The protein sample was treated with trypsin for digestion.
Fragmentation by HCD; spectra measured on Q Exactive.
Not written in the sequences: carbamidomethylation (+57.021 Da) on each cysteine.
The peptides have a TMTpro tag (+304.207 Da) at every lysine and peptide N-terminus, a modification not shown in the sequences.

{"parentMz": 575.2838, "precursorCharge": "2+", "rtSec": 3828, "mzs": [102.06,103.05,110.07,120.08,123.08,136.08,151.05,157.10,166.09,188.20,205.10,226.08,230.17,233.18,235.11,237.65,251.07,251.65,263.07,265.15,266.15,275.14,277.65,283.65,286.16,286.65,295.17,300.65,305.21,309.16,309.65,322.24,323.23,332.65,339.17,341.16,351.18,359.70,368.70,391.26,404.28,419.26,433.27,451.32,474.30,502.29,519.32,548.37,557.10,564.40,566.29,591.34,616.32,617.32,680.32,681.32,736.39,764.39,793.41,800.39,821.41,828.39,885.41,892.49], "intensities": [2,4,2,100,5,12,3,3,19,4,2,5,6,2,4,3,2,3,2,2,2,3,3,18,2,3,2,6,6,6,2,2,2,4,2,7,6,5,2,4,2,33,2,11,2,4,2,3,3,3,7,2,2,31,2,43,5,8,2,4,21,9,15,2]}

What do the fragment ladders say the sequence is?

With a charge of 2+, the precursor at m/z 575.2838 amounts to 1148.553 Da as a neutral molecule.

b series, read from the N-terminus, beginning at a proton (1.007):
b1 419.26: +418.25 = N with the terminal +304.21
b2 566.29: +147.03 = M(+15.99)
b3 681.32: +115.03 = D
b4 828.39: +147.07 = F
b5 885.41: +57.02 = G
From the last b ion to the whole peptide (MH+, less water): 246.14 = a gap, perhaps F + V

The steps fix NM[Oxidation]DFG[gap 246.14], where a mass stands for residues that they leave open.

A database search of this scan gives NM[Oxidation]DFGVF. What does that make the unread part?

246.14 = VF (calculated 246.137)
Peptide mass: 1148.550 Da (calculated).

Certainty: near certain
What each peak is: immonium F at 120.08 | internal GV at 157.10 | y1 at 166.09 | internal FG at 205.10 | internal M[Oxidation]D at 263.07 | y2 at 265.15 | cleaved tag at 305.21 | a1 at 391.26 | b1 at 419.26 | b2-64 at 502.29 | b2 at 566.29 | b3-64 at 617.32 | b3 at 681.32 | b4-64 at 764.39 | a4 at 800.39 | b5-64 at 821.41 | b4 at 828.39 | b5 at 885.41